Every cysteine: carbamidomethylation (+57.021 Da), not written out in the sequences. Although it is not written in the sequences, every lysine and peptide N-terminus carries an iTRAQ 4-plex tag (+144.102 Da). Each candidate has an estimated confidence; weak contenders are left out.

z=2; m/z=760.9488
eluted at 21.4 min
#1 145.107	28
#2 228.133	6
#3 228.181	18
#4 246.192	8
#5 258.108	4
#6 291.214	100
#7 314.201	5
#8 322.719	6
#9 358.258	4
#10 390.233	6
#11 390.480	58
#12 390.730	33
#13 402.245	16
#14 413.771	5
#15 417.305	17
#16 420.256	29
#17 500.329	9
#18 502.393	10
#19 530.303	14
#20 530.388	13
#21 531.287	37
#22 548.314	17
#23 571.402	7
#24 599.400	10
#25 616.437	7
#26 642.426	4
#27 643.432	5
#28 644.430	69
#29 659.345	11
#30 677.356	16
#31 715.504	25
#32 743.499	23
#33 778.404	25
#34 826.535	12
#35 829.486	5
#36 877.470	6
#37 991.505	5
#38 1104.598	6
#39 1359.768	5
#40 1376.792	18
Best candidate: KLNVTEQEK
Match probability: 99%
Theoretical neutral mass: 1519.8935 Da
Mass error: -6.9 ppm
Cleavages seen: 8 of 8
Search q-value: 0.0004
Observed mass: 1519.883 Da
Fragment ions: {"291.214": "y1", "420.256": "y2", "548.314": "y3", "677.356": "y4", "778.404": "y5", "877.470": "y6", "991.505": "y7", "1104.598": "y8", "417.305": "b1", "530.388": "b2", "644.430": "b3", "743.499": "b4", "402.245": "y2-H2O", "530.303": "y3-H2O", "531.287": "y3-NH3", "659.345": "y4-H2O", "826.535": "b5-H2O", "413.771": "b5-H2O 2+", "502.393": "a2", "616.437": "a3", "715.504": "a4", "228.133": "LN internal", "258.108": "EQ internal", "145.107": "intact tag"}

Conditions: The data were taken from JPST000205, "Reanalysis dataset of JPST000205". Sample from Homo sapiens. The sample: strain: HCT116; material: cells; health: colorectal cancer; itraq mix: metastatic clone (116, 117) vs non-metastatic parent clone (114, 115). Peptides were produced with trypsin as the protease. Spectra from LTQ Orbitrap Velos.